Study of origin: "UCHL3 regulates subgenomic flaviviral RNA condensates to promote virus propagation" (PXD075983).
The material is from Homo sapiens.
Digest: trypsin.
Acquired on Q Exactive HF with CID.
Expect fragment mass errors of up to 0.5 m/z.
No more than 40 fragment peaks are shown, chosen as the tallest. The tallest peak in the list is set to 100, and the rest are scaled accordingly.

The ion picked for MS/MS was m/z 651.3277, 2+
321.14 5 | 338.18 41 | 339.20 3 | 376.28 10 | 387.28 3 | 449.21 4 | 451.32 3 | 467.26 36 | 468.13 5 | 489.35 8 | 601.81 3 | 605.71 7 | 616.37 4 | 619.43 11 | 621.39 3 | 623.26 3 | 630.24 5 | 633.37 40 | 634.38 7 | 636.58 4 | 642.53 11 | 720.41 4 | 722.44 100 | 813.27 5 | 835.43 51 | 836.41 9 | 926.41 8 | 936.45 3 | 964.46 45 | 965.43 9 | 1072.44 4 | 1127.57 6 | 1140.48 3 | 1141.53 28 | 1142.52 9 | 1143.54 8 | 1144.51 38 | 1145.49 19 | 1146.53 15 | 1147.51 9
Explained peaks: {"y2": 338.18, "y3": 467.26, "y6": 813.27, "y7": 926.41, "b1": 376.28, "b2": 489.35, "b4": 720.41, "b5": 835.43, "b6": 964.46, "b7": 1127.57, "y2-NH3": 321.14, "y3-H2O": 449.21, "a3": 621.39, "a6": 936.45, "precursor-H2O++": 642.53, "y3 iso1": 468.13, "b5 iso1": 836.41, "b6 iso1": 965.43}
Peptide call: [+304.2071]-ALC[+57.0215]ADEYR
Reliability: secure
Formula: C49[13C]7H89N13[15N]2O18S; Calculated monoisotopic mass: 1300.6406 Da; Error: +0.2 ppm; Share of listed intensity explained: 45%; Cleavages seen: 6 of 7; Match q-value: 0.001; Protein: Insulin receptor substrate 4 (IRS4, O14654); Protein positions: 330-337; Protein's organism: Homo sapiens; Residues whose order the peaks leave open: C3-A4